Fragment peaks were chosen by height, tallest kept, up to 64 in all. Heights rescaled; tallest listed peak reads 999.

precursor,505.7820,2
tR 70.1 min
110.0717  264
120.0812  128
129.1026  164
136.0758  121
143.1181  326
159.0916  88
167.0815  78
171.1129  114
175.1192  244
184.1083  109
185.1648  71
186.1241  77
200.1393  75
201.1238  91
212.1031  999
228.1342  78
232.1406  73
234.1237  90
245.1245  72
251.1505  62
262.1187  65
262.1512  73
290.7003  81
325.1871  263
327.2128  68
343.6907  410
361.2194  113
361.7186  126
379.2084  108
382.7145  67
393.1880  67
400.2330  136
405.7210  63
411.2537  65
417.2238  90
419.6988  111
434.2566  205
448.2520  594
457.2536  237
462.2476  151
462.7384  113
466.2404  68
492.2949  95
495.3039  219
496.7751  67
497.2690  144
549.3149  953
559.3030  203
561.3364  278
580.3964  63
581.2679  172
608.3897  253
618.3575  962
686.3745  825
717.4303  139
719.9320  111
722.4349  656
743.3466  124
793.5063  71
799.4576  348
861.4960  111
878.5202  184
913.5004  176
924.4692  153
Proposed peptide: PNLHGLFGR
Match probability: 99%
Mods: none
Formula: C46H71N15O11
Calculated monoisotopic mass: 1009.5457 Da
Precursor error: +3.7 ppm
Bonds covered: 8 of 8
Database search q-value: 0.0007
Precursor neutral mass: 1009.549 Da
Residues the ladder does not order: none
Explained peaks: 110.0717: imm. H | 120.0812: imm. F | 143.1181: int GL-CO | 171.1129: int GL | 175.1192: y1 | 184.1083: a2 | 200.1393: int NL-CO | 212.1031: b2 | 228.1342: int NL | 232.1406: y2 | 251.1505: int LH | 325.1871: b3 | 343.6907: y6++ | 379.2084: y3 | 400.2330: y7++ | 457.2536: y8++ | 462.2476: b4 | 492.2949: y4 | 496.7751: parent-H2O++ | 497.2690: parent-NH3++ | 549.3149: y5 | 686.3745: y6 | 799.4576: y7 | 913.5004: y8

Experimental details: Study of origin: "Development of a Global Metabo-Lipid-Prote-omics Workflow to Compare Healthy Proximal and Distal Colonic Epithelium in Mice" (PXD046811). organism=Mus musculus. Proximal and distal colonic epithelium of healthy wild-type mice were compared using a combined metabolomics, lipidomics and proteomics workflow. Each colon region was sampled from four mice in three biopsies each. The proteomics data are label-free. Conditions of this sample: genotype: wild type; health: healthy. The protein sample was treated with trypsin for digestion. The peptide ions were fragmented by HCD; the mass spectrometer was Q Exactive HF-X.